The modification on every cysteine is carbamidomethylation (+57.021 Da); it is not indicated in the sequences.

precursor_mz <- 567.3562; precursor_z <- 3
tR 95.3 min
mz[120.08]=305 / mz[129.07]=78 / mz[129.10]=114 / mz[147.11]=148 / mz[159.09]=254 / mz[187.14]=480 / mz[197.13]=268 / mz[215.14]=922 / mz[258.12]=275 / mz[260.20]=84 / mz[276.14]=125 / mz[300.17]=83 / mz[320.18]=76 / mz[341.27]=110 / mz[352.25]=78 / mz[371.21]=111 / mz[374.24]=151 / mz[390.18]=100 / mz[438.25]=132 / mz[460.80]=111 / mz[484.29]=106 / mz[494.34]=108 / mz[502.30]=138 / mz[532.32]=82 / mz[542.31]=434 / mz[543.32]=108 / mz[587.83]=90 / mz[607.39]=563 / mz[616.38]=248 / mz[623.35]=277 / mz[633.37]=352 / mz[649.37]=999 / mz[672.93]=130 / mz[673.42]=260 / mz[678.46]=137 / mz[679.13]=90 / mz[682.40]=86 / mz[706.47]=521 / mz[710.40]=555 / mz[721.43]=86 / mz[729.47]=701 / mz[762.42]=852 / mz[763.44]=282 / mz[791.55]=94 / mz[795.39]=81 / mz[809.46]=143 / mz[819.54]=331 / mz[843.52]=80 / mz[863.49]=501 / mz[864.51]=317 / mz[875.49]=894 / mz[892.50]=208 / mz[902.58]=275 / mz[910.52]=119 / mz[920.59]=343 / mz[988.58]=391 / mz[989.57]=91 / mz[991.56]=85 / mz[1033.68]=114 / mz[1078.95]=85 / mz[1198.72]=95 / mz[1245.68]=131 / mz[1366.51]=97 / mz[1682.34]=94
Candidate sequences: {"EILLRVLTLFQNIK": "secure"}
Modifications: none
Error: +4.2 ppm
Backbone bonds with an ion: 9 of 13
Species: Homo sapiens
Precursor neutral mass: 1699.047 Da
Order not fixed by the main ion series: E1-I2, R5-L7, T8-L9
Ion assignments:
120.08  imm(F)
129.10  y1-H2O
147.11  y1
215.14  a2
260.20  y2
374.24  y3
390.18  internal-FQN
460.80  b8-H2O++
484.29  y4-H2O
502.30  y4
607.39  b5-H2O
616.38  y10++
649.37  y5
672.93  y11++
706.47  b6-H2O
729.47  y12++
819.54  b7-H2O
863.49  y7
920.59  b8-H2O
1033.68  b9-H2O
Looks chimeric with: KWNLPAVTIAWLLETARTGK, 4+, precursor 567.83. Ions: y5 532.32, b4 542.31, y6 633.37, b6 710.40, b7 809.46, y8 875.49, b8 910.52, y9 988.58

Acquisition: Organism: Homo sapiens. Recorded for this sample: strain: U2OS; treatment: hydroxyurea; time: 24 h; extract: His10-SUMO-2 conjugate purification (denaturing). Protease used: trypsin. Peptide fragmentation: HCD.